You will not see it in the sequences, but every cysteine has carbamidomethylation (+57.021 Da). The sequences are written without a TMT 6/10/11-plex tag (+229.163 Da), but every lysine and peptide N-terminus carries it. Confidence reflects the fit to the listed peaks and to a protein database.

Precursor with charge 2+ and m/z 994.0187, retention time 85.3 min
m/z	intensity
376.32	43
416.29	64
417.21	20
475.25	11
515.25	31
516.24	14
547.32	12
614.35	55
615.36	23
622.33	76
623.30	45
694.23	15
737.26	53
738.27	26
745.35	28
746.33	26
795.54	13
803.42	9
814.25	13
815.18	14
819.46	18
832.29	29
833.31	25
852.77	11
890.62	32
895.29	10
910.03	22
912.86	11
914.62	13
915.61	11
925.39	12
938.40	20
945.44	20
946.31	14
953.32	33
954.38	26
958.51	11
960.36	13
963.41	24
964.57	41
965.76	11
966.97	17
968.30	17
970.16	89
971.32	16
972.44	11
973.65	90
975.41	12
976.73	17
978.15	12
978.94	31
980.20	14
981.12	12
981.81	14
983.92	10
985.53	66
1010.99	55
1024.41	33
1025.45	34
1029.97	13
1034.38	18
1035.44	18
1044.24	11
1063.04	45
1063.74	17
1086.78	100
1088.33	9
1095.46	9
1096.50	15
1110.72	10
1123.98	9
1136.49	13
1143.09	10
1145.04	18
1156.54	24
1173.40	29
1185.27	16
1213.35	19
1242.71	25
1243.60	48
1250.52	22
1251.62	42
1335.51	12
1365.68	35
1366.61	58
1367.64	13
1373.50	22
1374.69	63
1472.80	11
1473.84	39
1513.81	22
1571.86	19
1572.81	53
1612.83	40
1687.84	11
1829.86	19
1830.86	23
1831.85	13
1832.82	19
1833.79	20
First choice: ADVVMSMATDDFVK (99%)
Modifications: only the fixed ones
Monoisotopic mass: 1986.0208 Da
Intensity explained: 30%
Bond coverage: 11 of 13
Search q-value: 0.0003
Protein: Hydroxysteroid dehydrogenase-like protein 2 (Hsdl2, Q2TPA8)
Position in protein: 437-450
Taxon: Mus musculus
Observed mass: 1986.023 Da
Order taken from the database: A1-D2, T9-D10
Annotation: 376.32 y1 | 416.29 b2 | 417.21 b2 M+1 | 475.25 y2 | 515.25 b3 | 516.24 b3 M+1 | 614.35 b4 | 615.36 b4 M+1 | 622.33 y3 | 737.26 y4 | 738.27 y4 M+1 | 745.35 b5 | 814.25 b6-H2O | 832.29 b6 | 945.44 b7-H2O | 946.31 b7-H2O M+1 | 953.32 y6 | 963.41 b7 | 1024.41 y7 | 1034.38 b8 | 1242.71 y9 | 1250.52 b10 | 1365.68 b11 | 1373.50 y10 | 1472.80 y11 | 1571.86 y12

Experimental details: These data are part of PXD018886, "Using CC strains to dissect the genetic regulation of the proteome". Biological source: Mus musculus. Sample details: material: liver; strain: Collaborative Cross inbred strains (mixed); mixed: 10 Collaborative Cross mice of both sexes plus pooled reference channel. The protein sample was treated with trypsin for digestion. Fragment spectra were generated by CID and measured on Orbitrap Fusion Lumos. Fragment masses are of low resolution, good to about 0.5 m/z.